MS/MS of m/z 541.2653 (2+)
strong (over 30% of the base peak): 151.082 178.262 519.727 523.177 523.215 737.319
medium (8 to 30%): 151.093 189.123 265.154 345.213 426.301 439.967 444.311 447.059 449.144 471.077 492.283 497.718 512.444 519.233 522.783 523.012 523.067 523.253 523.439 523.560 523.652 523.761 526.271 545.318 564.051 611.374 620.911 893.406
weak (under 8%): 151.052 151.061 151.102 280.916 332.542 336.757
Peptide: EEAM[+15.9949]IFGVGL [90%]
Modified residues: oxidation on M4; Monoisotopic mass: 1080.5161 Da; Precursor error: -0.1 ppm; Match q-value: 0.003; Organism: Homo sapiens; Precursor neutral mass: 1080.516 Da; Residues whose order the peaks leave open: E1-I5, G7-V8, G9-L10
What each peak is: 189.123 y2, 345.213 y4, 492.283 y5, 737.319 b6, 893.406 b8

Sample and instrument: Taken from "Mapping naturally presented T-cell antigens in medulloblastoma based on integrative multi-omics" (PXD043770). Sample source (organism): Homo sapiens. Experimental condition: material: brain tumor tissue; clinical group: medulloblastoma; extract: HLA class I immunoprecipitation (W6/32). No protease step here; the peptides were measured undigested. Run on Orbitrap Fusion Lumos, fragmented with CID.